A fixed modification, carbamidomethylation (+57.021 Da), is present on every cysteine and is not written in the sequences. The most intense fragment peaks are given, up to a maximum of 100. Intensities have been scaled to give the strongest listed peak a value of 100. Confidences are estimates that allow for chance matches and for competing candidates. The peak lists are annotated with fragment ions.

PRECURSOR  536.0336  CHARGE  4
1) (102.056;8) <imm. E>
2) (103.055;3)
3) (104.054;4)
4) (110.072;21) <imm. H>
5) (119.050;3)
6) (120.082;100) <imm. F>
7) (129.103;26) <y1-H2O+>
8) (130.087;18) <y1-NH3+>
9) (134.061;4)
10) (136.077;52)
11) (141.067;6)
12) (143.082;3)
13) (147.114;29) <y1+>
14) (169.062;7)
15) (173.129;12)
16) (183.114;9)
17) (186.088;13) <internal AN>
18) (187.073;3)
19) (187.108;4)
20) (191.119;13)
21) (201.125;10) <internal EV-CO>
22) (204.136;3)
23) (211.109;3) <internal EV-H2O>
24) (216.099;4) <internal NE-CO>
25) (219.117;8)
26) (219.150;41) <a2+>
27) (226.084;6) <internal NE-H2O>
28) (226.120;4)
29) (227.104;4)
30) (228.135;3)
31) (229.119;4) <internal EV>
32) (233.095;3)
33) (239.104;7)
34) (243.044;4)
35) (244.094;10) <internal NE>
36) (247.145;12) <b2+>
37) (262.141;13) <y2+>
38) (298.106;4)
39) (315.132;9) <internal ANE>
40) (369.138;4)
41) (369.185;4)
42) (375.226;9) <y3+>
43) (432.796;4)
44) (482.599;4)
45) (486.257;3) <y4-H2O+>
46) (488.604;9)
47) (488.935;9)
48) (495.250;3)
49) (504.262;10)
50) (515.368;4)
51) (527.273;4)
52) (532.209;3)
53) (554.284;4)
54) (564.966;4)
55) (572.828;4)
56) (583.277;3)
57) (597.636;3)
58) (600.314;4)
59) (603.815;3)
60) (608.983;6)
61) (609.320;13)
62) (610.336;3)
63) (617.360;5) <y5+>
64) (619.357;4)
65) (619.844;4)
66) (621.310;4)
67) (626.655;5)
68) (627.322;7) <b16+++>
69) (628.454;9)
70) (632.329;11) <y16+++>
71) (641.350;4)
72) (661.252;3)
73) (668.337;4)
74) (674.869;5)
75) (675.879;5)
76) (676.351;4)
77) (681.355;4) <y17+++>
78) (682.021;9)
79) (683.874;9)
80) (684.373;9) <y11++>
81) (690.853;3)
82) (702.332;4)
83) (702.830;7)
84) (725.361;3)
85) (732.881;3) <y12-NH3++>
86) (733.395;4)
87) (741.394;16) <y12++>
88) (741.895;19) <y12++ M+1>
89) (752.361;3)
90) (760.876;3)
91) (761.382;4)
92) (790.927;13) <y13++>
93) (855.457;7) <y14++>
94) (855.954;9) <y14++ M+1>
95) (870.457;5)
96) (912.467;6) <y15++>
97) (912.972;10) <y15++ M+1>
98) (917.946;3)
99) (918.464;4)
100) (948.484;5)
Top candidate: VFANEVNSHREQIIELDK (prob. 99%)
Modified residues: none
Matched intensity: 54%
Backbone bonds with an ion: 11 of 17
Source protein: Dystonin (DST, Q03001)
Species: Homo sapiens
Observed mass: 2140.105 Da

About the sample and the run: The sample was obtained from Homo sapiens. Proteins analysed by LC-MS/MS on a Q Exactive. Experimental condition: method: Q Exactive, LC-MS/MS. Proteins were proteolysed with trypsin. Tandem mass spectra were obtained by HCD.